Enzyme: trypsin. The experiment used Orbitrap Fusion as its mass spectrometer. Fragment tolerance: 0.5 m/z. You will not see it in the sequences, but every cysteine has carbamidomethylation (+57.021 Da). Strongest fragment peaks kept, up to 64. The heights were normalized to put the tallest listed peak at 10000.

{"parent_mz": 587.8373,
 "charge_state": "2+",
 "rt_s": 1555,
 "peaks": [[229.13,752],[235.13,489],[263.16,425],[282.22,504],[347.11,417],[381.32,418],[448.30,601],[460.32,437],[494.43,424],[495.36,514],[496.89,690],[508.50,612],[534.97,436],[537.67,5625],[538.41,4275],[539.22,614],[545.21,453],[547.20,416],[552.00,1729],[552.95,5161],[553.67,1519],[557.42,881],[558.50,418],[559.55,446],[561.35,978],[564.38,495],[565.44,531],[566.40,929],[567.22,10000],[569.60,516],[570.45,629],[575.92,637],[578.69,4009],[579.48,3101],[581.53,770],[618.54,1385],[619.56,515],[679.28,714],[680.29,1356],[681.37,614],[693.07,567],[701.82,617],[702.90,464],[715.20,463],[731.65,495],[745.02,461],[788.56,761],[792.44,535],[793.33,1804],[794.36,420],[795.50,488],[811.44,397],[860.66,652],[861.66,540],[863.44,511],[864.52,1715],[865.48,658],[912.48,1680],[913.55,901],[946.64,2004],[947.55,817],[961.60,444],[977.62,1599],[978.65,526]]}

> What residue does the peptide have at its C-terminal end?
Lysine, i.e. K.

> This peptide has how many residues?
12 residues long.

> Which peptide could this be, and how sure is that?
VEGTGLGLSITK (near certain, 99%)

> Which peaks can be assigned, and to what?
- b2, 229.13
- y4, 448.30
- y11^2, 538.41
- b6, 557.42
- b6 M+1, 558.50
- y5, 561.35
- precursor-H2O^2, 578.69
- y6, 618.54
- y6 M+1, 619.56
- y7, 731.65
- y8, 788.56
- y10, 946.64
- y10 M+1, 947.55

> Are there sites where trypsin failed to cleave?
No.

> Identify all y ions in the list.
y4, y5, y6, y7, y8, y10 and y11.

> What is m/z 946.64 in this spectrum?
m/z 946.64 is due to y10, that is, the last 10 residues (GTGLGLSITK), charge 1+.

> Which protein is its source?
Stage 0 sporulation protein A homolog (PTZ04_00760, A0ABT5UJ64), residues 1232 to 1243; the same sequence is also encoded elsewhere (other genes: 2).